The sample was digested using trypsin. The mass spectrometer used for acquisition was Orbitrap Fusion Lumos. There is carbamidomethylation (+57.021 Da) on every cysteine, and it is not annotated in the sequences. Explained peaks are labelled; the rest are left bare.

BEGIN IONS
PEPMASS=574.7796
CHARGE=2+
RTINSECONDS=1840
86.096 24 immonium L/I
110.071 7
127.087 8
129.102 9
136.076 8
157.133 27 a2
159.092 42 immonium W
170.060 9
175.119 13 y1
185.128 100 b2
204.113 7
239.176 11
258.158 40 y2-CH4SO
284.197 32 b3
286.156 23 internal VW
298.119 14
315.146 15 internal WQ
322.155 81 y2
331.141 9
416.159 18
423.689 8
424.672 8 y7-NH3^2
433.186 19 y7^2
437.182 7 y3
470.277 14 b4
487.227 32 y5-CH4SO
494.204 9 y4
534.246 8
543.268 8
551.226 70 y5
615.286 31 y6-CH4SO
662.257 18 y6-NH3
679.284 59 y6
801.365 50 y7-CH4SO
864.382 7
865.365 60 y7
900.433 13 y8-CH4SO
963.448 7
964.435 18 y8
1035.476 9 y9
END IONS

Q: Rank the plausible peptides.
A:
  LAVWQGGN[Deamidated]M[Oxidation]R (confidence 0.99)

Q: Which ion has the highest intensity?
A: m/z 185.128, ion b2, the first 2 residues (LA), charge 1+.

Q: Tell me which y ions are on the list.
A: y1, y2, y3, y4, y5, y6, y7, y8 and y9.

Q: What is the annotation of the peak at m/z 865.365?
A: At m/z 865.365: y7, corresponding to the last 7 residues (WQGGNMR), charge 1+.